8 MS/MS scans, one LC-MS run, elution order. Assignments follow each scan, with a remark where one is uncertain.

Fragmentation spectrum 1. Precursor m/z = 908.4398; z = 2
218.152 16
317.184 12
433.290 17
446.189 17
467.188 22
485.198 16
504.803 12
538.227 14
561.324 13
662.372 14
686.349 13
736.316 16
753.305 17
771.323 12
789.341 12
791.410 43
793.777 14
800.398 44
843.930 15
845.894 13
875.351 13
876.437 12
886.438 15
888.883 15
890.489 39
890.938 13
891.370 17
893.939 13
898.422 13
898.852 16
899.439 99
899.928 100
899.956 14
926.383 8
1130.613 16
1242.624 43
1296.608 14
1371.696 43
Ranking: {"ESTGAGANTHVETETLAK": "almost certain, 99%"}
Modified residues: none
Elemental formula: C74H122N22O31
Residues whose order the peaks leave open: T3-A5, G6-A7, N8-T9, E14-L16, A17-K18
Explained peaks: 218.152 [y2] | 446.189 [b5] | 485.198 [b6-H2O] | 561.324 [y5] | 662.372 [y6] | 771.323 [b9-H2O] | 789.341 [b9] | 791.410 [y7] | 800.398 [y16^2] | 843.930 [y17^2] | 890.489 [y8] | 899.439 [p-H2O^2] | 899.928 [p-NH3^2] | 926.383 [b10] | 1242.624 [y11]

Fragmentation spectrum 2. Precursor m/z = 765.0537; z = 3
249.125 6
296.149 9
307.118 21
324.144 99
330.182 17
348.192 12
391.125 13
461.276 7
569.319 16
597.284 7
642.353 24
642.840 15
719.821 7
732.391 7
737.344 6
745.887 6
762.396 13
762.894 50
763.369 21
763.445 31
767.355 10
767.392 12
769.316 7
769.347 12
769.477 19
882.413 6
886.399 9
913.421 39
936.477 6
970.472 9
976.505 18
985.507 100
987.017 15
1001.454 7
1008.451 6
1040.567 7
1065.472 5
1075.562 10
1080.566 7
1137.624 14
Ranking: {"WHPAGDSGISPIVDSEKEQIK": "about even, 60%"}
Explained peaks: 296.149 [a2] | 324.144 [b2] | 976.505 [y8] | 985.507 [y19^2] | 1008.451 [b10] | 1075.562 [y9]

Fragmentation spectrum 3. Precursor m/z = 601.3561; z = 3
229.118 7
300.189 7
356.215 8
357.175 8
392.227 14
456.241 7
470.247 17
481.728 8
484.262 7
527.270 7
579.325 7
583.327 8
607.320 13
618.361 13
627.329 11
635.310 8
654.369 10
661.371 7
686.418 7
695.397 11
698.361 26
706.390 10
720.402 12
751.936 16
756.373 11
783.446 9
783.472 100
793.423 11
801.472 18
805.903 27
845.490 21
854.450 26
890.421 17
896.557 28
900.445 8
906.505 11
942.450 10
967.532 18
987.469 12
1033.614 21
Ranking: {"LSVIENIHLPPTLLSR": "highly likely, 90%"}
Modified residues: none
Elemental formula: C82H140N22O23
Residues whose order the peaks leave open: L1-S2, E5-I7, P11-R16
Explained peaks: 300.189 [b3] | 357.175 [int. IEN] | 686.418 [y6] | 695.397 [y12^2] | 751.936 [y13^2] | 783.472 [y7] | 801.472 [y14^2] | 896.557 [y8] | 906.505 [b8] | 1033.614 [y9]

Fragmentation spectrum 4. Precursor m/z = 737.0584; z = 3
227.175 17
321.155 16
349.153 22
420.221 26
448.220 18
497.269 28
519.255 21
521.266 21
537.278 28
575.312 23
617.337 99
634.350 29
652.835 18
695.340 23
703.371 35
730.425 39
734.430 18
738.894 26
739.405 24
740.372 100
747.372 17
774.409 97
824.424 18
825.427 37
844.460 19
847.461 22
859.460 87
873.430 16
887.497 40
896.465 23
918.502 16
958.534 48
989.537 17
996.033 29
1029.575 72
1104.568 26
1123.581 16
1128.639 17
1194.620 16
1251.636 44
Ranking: {"FATDDPHILLAQIAQQTAQK": "highly likely, 90%"}
Modified residues: none
Elemental formula: C98H157N27O31
Residues whose order the peaks leave open: F1-A2, T3-L10, Q16-K20
Explained peaks: 575.312 [y5] | 652.835 [b12-H2O^2] | 703.371 [y6] | 774.409 [y7] | 887.497 [y8] | 996.033 [y18^2] | 1123.581 [b10] | 1194.620 [b11]

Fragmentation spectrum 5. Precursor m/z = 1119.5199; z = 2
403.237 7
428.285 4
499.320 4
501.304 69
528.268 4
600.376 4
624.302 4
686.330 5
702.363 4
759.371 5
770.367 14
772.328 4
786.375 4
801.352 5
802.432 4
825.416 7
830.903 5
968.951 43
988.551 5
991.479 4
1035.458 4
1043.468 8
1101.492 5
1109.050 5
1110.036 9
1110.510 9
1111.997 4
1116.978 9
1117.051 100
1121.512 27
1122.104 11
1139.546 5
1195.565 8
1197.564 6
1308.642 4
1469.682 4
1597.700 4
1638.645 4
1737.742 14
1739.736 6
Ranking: {"SDVPELEC[Carbamidomethyl]LGFM[Oxidation]EDVPGSLK": "highly likely, 90%"}
Modified residues: carbamidomethylation on C8 and oxidation on M12
Elemental formula: C96H152N22O35S2
Residues whose order the peaks leave open: S1-V3, P4-L6, G10-F11, M12-D14, P16-K20
Explained peaks: 501.304 [y5] | 600.376 [y6] | 770.367 [b7] | 968.951 [y17^2] | 991.479 [y9] | 1043.468 [b9] | 1110.510 [p-H2O^2] | 1121.512 [y10-NH3] | 1195.565 [y11] | 1308.642 [y12] | 1597.700 [y14] | 1638.645 [b14] | 1737.742 [b15]

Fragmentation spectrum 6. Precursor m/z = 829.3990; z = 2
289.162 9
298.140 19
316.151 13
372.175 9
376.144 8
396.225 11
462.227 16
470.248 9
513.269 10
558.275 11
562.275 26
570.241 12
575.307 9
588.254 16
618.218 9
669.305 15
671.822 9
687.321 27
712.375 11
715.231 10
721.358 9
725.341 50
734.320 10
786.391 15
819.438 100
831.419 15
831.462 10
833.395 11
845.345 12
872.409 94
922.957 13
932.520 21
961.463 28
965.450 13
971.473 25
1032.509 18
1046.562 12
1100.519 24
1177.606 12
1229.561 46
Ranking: {"VSELEEVFYC[Carbamidomethyl]LNR": "almost certain, 99%"}
Modified residues: carbamidomethylation on C10
Elemental formula: C73H112N18O24S
Residues whose order the peaks leave open: V1-E3, C10-L11, N12-R13
Explained peaks: 289.162 [y2] | 298.140 [b3-H2O] | 316.151 [b3] | 372.175 [int. ELE] | 558.275 [b5] | 562.275 [y4] | 570.241 [int. VFYC[Carbamidomethyl]] | 669.305 [b6-H2O] | 671.822 [y10^2] | 687.321 [b6] | 725.341 [y5] | 786.391 [b7] | 872.409 [y6] | 971.473 [y7] | 1100.519 [y8] | 1229.561 [y9]

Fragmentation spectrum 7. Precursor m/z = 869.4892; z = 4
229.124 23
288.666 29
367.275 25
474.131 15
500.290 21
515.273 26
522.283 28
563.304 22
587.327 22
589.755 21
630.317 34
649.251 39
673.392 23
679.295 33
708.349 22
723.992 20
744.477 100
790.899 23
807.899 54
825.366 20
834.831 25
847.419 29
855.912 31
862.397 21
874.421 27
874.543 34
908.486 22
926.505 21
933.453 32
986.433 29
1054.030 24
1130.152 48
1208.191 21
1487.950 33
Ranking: {"IGPDHVDIITFYNEIFIPAVKPLLVELGPVR": "about even, 60%"}
Explained peaks: 522.283 [b10-H2O^2] | 744.477 [y14^2] | 807.899 [b14^2] | 847.419 [b8] | 855.912 [b15-NH3^2] | 874.543 [y16^2] | 1487.950 [y14]

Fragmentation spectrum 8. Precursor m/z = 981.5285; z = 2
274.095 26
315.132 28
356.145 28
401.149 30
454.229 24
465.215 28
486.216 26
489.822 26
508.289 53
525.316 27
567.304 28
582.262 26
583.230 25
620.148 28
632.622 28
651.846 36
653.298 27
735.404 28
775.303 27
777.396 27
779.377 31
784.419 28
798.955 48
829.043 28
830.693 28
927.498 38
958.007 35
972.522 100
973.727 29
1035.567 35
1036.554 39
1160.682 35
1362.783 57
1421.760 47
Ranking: {"QEGWVTLLWEVLGYLR": "highly likely, 90%"}
Modified residues: none
Elemental formula: C94H140N22O24
Residues whose order the peaks leave open: Q1-G3, W4-V5, T6-L8, W9-L12, G13-R16
Explained peaks: 315.132 [b3] | 508.289 [y4] | 927.498 [b8] | 972.522 [p-H2O^2] | 1035.567 [y8] | 1362.783 [y11]

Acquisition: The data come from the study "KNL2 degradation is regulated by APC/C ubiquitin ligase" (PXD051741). The sample was prepared from Arabidopsis thaliana. Sample conditions: extract: IgG bead affinity purification, in-gel tryptic digest. The protease here was trypsin. Instrument of acquisition: maXis.